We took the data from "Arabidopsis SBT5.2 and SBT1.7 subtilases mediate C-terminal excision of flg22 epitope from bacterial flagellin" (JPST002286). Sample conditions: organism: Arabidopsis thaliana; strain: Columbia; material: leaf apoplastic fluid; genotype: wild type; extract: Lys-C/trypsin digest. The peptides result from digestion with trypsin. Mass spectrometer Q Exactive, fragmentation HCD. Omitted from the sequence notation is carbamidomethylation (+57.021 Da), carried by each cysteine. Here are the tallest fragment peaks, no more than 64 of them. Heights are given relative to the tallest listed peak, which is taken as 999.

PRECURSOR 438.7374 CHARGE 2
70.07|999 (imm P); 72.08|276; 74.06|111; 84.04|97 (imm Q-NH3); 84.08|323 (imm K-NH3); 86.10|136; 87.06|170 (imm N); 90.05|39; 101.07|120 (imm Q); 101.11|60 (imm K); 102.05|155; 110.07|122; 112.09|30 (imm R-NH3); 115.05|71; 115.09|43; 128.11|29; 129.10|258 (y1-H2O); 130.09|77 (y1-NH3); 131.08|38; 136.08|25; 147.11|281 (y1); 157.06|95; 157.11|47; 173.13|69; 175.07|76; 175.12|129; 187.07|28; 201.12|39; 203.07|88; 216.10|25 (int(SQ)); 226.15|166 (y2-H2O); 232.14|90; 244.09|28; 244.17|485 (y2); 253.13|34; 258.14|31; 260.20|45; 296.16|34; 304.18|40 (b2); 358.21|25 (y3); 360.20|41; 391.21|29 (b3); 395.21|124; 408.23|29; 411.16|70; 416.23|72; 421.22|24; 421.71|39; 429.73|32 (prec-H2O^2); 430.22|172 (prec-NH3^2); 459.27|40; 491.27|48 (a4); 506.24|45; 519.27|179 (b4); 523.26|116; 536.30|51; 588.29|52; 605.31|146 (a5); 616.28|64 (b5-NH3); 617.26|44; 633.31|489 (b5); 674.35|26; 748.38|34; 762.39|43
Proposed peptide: RFSQNPK [95%]
Modified residues: none | Monoisotopic mass: 875.4613 Da | Mass error: -1.3 ppm | Bond coverage: 5 of 6 | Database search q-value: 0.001 | Precursor neutral mass: 875.460 Da | Residues whose order the peaks leave open: R1-F2